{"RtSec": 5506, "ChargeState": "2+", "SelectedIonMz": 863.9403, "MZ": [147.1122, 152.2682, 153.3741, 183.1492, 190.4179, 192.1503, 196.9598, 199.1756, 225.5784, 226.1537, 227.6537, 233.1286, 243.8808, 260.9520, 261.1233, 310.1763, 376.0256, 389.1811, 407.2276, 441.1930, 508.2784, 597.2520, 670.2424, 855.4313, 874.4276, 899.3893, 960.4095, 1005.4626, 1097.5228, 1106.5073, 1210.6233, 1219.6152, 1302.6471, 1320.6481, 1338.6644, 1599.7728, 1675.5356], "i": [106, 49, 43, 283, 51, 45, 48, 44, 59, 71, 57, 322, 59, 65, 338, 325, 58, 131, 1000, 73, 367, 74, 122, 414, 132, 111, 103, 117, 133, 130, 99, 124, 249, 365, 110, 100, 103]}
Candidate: KPYQLEDMTITPYK
Reliability: 99%
Mods: none
Calculated monoisotopic mass: 1725.8648 Da
Precursor error: +0.7 ppm
Backbone bonds with an ion: 11 of 13
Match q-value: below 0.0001
Protein match: Metallo-beta-lactamase superfamily protein (Bd3353, Q6MI25)
Species: Bdellovibrio bacteriovorus
Precursor neutral mass: 1725.866 Da
Ions assigned: 147.1122 = y1; 226.1537 = b2; 233.1286 = int. PY-CO; 261.1233 = int. PY; 310.1763 = y2; 389.1811 = int. PYQ; 407.2276 = y3; 508.2784 = y4; 855.4313 = parent-NH3²⁺; 874.4276 = b7; 1005.4626 = b8; 1097.5228 = y9; 1106.5073 = b9; 1210.6233 = y10; 1219.6152 = b10; 1302.6471 = b11-H2O; 1320.6481 = b11; 1338.6644 = y11

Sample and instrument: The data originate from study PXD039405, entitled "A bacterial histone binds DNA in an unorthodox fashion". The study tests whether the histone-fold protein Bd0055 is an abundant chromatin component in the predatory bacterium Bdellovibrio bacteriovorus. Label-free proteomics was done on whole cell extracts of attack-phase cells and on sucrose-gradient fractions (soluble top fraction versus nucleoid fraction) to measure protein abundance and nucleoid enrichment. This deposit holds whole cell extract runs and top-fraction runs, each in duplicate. Experimental condition: organism: Bdellovibrio bacteriovorus; material: cells; extract: whole cell extract; method: Q Exactive, HCD, 120 min gradient. Digestion of the proteins employed trypsin. Frag. method: HCD.